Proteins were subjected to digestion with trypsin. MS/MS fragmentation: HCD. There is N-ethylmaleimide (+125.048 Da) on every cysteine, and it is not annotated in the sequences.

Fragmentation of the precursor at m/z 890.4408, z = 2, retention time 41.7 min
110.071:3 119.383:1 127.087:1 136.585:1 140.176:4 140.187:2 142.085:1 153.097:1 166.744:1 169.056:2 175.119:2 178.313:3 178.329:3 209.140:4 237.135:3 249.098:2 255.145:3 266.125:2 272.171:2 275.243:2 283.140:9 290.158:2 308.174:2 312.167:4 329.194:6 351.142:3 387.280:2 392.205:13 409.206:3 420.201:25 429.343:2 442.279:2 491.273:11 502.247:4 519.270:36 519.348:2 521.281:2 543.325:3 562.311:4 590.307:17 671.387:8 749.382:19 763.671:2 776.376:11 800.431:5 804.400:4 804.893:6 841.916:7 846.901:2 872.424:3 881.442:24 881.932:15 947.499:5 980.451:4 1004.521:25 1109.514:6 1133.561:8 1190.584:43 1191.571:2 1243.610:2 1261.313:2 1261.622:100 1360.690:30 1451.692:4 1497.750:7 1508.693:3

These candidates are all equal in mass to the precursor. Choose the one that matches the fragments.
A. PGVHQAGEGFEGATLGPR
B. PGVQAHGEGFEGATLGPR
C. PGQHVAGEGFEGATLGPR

Option C. The matched b and y ions number 20 for A, 18 for B and 24 for C.

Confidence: confident, 99%
Labelled peaks: [(110.071, "imm(H)"), (127.087, "a2"), (175.119, "y1"), (209.140, "internal HV-CO"), (237.135, "internal HV"), (255.145, "a3"), (266.125, "internal QH"), (272.171, "y2"), (283.140, "b3"), (308.174, "internal HVA"), (312.167, "y3-NH3"), (329.194, "y3"), (392.205, "a4"), (420.201, "b4"), (442.279, "y4"), (491.273, "a5"), (502.247, "b5-NH3"), (519.270, "b5"), (543.325, "y5"), (562.311, "a6"), (590.307, "b6"), (671.387, "y7"), (749.382, "y15²⁺"), (776.376, "b8"), (800.431, "y8"), (804.400, "y16-H2O²⁺"), (804.893, "y16-NH3²⁺"), (841.916, "y17²⁺"), (881.442, "p-H2O²⁺"), (881.932, "p-NH3²⁺"), (947.499, "y9"), (980.451, "b10"), (1004.521, "y10"), (1109.514, "b11"), (1133.561, "y11"), (1190.584, "y12"), (1243.610, "y13-H2O"), (1261.622, "y13"), (1360.690, "y14"), (1451.692, "b15"), (1497.750, "y15")]